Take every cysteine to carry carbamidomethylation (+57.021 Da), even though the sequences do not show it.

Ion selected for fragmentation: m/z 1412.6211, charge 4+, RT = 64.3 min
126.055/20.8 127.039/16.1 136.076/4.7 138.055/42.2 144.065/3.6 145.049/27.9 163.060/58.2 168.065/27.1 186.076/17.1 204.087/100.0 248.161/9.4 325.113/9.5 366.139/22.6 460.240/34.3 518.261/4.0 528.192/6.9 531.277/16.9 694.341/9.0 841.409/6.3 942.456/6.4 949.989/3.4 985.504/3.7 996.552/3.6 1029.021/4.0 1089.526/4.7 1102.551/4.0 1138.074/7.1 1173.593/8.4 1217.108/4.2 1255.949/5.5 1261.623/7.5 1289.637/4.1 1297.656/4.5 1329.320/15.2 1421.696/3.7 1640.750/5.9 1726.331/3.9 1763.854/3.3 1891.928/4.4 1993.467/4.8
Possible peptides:
* ALYSTPIHIWDKETGSVASFAASFN(HexNAc2Hex9)FTFYAPDTK 90%
Formula: C248H368N42O107; Theoretical neutral mass: 5646.4646 Da; Protein: Lectin (LE1, P05046); Location: 83-116; Precursor neutral mass: 5646.455 Da
Fragment ions: oxonium HexNAc = 204.087 | oxonium HexNAc fragment = 138.055 | y4 = 460.240 | oxonium HexNAc-2H2O = 168.065 | oxonium HexHexNAc = 366.139 | oxonium HexNAc-H2O = 186.076 | y5 = 531.277 | Y1+++ = 1329.320 | y2 = 248.161 | y6 = 694.341 | b22++ = 1173.593 | Y0+++ = 1261.623 | b21++ = 1138.074 | oxonium Hex2HexNAc = 528.192 | y8 = 942.456 | y7 = 841.409 | Y1++ = 1993.467 | imm(Y) = 136.076 | y9 = 1089.526 | b11 = 1297.656 | Y0++ = 1891.928 | b23++ = 1217.108 | b19++ = 1029.021 | b20++ = 1102.551 | b5-H2O = 518.261 | b18++ = 985.504 | oxonium HexNAc fragment = 144.065 | b9 = 996.552 | b17++ = 949.989

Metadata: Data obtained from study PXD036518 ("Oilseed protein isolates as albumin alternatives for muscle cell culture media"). Recorded for this sample: organism: Glycine max; material: soybean protein isolate; extract: alkaline extraction, acid precipitation, soluble at pH 7.2, ultrafiltration 3 kDa. Protein cleavage by trypsin. Instrument: Orbitrap Exploris 480; fragmentation: HCD.